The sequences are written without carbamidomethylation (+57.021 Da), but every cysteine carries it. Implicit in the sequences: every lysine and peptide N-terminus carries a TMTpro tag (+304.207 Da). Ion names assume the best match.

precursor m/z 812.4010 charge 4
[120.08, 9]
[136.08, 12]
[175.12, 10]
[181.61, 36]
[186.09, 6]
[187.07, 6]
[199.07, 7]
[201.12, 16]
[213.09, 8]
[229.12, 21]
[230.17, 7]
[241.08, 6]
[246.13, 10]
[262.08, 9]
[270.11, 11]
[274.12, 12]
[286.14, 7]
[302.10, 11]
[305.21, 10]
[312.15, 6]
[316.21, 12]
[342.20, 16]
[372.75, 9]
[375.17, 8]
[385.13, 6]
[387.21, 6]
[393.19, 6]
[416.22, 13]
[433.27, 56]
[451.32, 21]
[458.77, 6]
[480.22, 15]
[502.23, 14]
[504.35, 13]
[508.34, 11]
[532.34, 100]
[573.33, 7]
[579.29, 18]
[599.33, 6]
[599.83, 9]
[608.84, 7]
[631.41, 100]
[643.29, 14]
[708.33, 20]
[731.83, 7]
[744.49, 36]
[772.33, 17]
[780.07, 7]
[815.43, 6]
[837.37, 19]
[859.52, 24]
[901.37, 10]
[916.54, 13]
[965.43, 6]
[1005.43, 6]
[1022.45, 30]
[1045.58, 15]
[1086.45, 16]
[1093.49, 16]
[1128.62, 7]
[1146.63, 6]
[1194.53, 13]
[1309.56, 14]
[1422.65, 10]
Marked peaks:
- 136.08: imm Y
- 175.12: y1
- 186.09: int. GQ
- 187.07: int. GE
- 201.12: int. ID-CO
- 229.12: int. ID
- 246.13: int. CL-CO
- 262.08: int. TC
- 274.12: int. CL
- 286.14: int. IDG
- 302.10: int. DGE
- 305.21: cleaved tag
- 342.20: int. LLD
- 375.17: int. TCL
- 387.21: int. CLL
- 393.19: y3
- 416.22: y4-CH4SO
- 433.27: b1
- 480.22: y4
- 502.23: int. CLLD
- 504.35: a2
- 532.34: b2
- 579.29: y5-CH4SO
- 631.41: b3
- 643.29: y5
- 708.33: y6-CH4SO
- 744.49: b4
- 772.33: y6
- 837.37: y7-CH4SO
- 859.52: b5
- 901.37: y7
- 916.54: b6
- 965.43: y8-CH4SO
- 1022.45: y9-CH4SO
- 1045.58: b7
- 1086.45: y9
- 1093.49: y10-CH4SO
- 1128.62: b8-H2O
- 1146.63: b8
- 1194.53: y21++
- 1309.56: y12-CH4SO
- 1422.65: y13-CH4SO
Top candidate: QVVIDGETCLLDILDTAGQEEYSAM[Oxidation]R, 99%
PTMs: oxidation on M25 | Chemical formula: C131[13C]7H225N33[15N]2O50S2 | Monoisotopic mass: 3245.5757 Da | Matched intensity: 79% | Measured neutral mass: 3245.575 Da | Stretches of unproven order: C9-A17, G18-Q19, A24-M25

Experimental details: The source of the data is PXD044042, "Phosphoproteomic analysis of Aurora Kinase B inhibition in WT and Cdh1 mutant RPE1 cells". The sample originates from Homo sapiens. Conditions of this sample: strain: RPE1; material: cells; tmt mix: wild type and Cdh1 mutant, barasertib and untreated. The sample was digested using trypsin. The mass spectrometer used was Orbitrap Eclipse, with HCD as the fragmentation method.